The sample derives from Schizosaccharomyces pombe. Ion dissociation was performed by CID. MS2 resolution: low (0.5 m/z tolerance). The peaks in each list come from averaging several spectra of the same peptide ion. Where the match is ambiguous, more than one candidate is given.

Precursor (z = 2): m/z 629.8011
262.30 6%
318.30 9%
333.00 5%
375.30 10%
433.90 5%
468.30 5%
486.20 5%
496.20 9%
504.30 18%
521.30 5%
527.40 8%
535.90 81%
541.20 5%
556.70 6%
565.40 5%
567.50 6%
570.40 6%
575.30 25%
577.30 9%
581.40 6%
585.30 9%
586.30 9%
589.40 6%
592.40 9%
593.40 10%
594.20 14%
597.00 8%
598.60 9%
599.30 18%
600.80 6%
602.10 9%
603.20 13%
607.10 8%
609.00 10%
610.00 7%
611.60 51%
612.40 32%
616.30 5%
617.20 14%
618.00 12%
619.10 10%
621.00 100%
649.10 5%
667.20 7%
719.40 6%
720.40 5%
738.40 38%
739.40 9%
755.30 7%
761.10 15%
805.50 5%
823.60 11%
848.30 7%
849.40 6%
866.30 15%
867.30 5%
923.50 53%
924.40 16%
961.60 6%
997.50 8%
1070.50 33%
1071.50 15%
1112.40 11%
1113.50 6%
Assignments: 262.30 y2; 318.30 b3-H2O; 375.30 y3; 433.90 y7²⁺; 486.20 y4-H2O; 504.30 y4; 521.30 b5; 535.90 y9²⁺; 575.30 y5; 577.30 y10-H2O²⁺; 621.00 parent-H2O²⁺; 667.20 b6-NH3; 738.40 y6; 739.40 y6 13C; 755.30 b7; 866.30 y7 or b8-H2O; 923.50 y8; 924.40 y8 13C; 997.50 b9; 1070.50 y9; 1071.50 y9 13C; 1112.40 b10; 1113.50 b10 13C
First choice: STFGQYAELDK
Certainty: almost certain, 99%
Formula: C56H83N13O20
Calculated mass: 1257.5877 Da
Intensity explained: 55%
Residues whose order the peaks leave open: S1-T2